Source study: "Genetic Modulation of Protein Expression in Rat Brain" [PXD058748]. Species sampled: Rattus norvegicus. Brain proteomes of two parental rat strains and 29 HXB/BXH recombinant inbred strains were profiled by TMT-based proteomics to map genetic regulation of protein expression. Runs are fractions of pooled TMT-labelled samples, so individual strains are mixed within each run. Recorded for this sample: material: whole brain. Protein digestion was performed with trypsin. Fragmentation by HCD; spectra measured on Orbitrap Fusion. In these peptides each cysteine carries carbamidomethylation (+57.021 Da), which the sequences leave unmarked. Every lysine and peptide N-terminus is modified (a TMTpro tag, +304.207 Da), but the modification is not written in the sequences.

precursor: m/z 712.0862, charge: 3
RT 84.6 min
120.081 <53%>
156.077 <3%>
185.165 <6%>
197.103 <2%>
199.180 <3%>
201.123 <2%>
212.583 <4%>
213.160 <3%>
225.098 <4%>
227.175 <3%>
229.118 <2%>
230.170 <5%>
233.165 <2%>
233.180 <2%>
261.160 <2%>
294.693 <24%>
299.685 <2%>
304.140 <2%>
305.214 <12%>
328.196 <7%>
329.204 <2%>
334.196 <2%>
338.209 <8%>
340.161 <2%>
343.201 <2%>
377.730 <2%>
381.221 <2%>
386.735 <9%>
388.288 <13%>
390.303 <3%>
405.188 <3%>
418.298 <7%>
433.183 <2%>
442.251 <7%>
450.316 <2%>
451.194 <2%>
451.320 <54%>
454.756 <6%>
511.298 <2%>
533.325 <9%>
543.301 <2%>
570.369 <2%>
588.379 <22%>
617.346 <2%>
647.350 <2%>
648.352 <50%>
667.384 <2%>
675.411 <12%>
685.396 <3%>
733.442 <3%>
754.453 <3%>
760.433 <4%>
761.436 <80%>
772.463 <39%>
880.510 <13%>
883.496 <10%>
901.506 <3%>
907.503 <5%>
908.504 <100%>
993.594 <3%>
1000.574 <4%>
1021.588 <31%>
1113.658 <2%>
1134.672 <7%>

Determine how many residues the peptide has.
13 residues in total.

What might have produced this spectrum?
  LDDLFILVEPSHK (prob. 99%)

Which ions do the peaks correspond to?
- b5, 908.504
- b4, 761.436
- y1, 451.320
- F immonium, 120.081
- b3, 648.352
- y4, 772.463
- b6, 1021.588
- y2++, 294.693
- y2, 588.379
- a5, 880.510
- cleaved tag, 305.214
- y3, 675.411
- y5-H2O, 883.496
- b2, 533.325
- y4++, 386.735
- y3++, 338.209
- b7, 1134.672
- y5-H2O++, 442.251
- b1, 418.298
- LV-CO internal, 185.165
- y6, 1000.574
- SH internal, 225.098
- LV internal, 213.160
- y5, 901.506
- a6, 993.594
- IL internal, 227.175
- a1, 390.303
- y4-H2O, 754.453
- a4, 733.442
- IL-CO internal, 199.180
- y7, 1113.658
- DL internal, 229.118
- LF-CO internal, 233.165
- LF internal, 261.160
- SH-CO internal, 197.103
- y4-H2O++, 377.730
- EPSH internal, 451.194
- y3-H2O++, 329.204
- DL-CO internal, 201.123
- y2-H2O, 570.369

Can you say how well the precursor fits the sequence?
That is an error of +1.7 ppm, since the calculated m/z is 712.0850.

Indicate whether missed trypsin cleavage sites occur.
No missed cleavages.

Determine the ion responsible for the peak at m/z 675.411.
What appears at m/z 675.411 is y3, namely the last 3 residues (SHK), charge 1+.